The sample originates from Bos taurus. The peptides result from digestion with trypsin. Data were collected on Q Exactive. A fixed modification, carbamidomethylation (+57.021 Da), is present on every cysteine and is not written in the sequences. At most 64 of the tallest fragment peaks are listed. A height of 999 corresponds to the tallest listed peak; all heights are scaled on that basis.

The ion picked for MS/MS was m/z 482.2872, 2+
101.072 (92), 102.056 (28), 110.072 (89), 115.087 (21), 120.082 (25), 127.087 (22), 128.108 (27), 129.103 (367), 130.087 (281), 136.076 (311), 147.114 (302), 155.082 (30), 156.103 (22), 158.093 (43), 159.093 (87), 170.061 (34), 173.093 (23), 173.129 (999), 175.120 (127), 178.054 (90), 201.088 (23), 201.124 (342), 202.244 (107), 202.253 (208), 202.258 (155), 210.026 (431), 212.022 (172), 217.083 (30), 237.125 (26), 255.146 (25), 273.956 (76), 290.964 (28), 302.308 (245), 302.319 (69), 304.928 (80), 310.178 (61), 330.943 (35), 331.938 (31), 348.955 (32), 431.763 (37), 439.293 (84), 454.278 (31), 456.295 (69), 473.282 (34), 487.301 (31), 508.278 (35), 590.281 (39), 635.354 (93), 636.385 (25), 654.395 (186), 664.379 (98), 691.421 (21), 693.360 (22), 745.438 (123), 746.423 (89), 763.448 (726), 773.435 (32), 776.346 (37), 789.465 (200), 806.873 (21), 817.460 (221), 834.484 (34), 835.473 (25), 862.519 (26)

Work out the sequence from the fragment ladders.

The precursor, m/z 482.2872 with charge state 2+, has neutral mass 962.560 Da.

y fragments, read from the C-terminus, starting with one water and one proton (19.018):
y1 147.114: +128.096 = K
y2 310.178: +163.064 = Y
y4 508.278: +198.100 = maybe P + T; order not shown
y5 664.379: +156.101 = R
y6 763.448: +99.069 = V
y7 862.519: +99.071 = V
From the last y ion up to MH+: 101.05 = T

b-ion series, N-terminus onward, starting at 1.007 (a proton):
b2 201.124: +200.117 = maybe L/I + S, or T + V; order not shown
b4 456.295: +255.171 = maybe R + V; order not shown
b6 654.395: +198.100 = maybe P + T; order not shown
b7 817.460: +163.065 = Y
What is left from the last b ion to MH+ less water: 128.10 = K

Result: TVVR<gap 198.100>YK, incomplete where a mass is shown.

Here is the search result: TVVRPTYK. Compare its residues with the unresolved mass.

Gap 198.100 -> PT (198.100)
The peptide's calculated mass is 962.555 Da.

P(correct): 0.99
Assigned peaks:
129.103 y1-H2O
130.087 y1-NH3
136.076 imm Y
147.114 y1
173.129 a2
201.124 b2
310.178 y2
431.763 y7++
454.278 int. VRPT
456.295 b4
473.282 prec-H2O++
508.278 y4
636.385 b6-H2O
654.395 b6
664.379 y5
745.438 y6-H2O
746.423 y6-NH3
763.448 y6
789.465 a7
817.460 b7
862.519 y7